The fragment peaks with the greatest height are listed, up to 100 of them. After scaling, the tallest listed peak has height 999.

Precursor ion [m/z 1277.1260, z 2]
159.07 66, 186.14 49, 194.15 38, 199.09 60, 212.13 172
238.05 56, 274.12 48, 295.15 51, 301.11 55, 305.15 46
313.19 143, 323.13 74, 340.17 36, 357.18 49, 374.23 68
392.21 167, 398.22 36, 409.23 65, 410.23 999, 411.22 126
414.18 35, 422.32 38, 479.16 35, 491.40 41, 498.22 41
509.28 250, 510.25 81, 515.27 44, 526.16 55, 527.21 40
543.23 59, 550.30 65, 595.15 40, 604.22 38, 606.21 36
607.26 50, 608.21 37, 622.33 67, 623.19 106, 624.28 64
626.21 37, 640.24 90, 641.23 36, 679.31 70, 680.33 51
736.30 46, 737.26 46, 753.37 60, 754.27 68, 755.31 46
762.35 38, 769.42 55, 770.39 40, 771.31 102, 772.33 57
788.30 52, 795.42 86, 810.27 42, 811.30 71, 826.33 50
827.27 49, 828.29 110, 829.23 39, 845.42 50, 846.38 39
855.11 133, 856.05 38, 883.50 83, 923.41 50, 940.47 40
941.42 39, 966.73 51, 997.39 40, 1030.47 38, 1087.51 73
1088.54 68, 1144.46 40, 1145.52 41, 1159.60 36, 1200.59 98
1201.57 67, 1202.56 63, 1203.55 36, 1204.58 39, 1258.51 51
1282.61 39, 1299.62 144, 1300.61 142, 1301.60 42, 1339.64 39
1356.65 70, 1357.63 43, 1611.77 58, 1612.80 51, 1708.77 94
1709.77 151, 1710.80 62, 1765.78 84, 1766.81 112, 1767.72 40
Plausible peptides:
* GQGNWNMGPPGGLQEFNFIVPTGK(+8) | 99%
Chemical formula: C109[13C]6H169N29[15N]2O33S | Calculated mass: 2552.2362 Da | Precursor mass error: +0.5 ppm | Measured neutral mass: 2552.237 Da
Fragment annotation:
159.07	immonium W
186.14	b_2
194.15	y_2-H2O
212.13	y_2
295.15	y_3-H2O
313.19	y_3
340.17	b_4-NH3
357.18	b_4
392.21	y_4-H2O
410.23	y_4
411.22	y_4 M+1
509.28	y_5
510.25	y_5 M+1
515.27	a_5
526.16	b_5-NH3
543.23	b_5
622.33	y_6
640.24	b_6-NH3
641.23	b_6-NH3 M+1
769.42	y_7
771.31	b_7-NH3
772.33	b_7-NH3 M+1
788.30	b_7
828.29	b_8-NH3
829.23	b_8-NH3 M+1
845.42	b_8
855.11	y_16++
883.50	y_8
1030.47	y_9
1159.60	y_10
1611.77	y_15
1612.80	y_15 M+1
1708.77	y_16
1765.78	y_17
1766.81	b_17-H2O

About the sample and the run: Organism of origin: Homo sapiens. The experiment used Orbitrap Fusion as its mass spectrometer. MS2 resolution: low (0.5 m/z tolerance).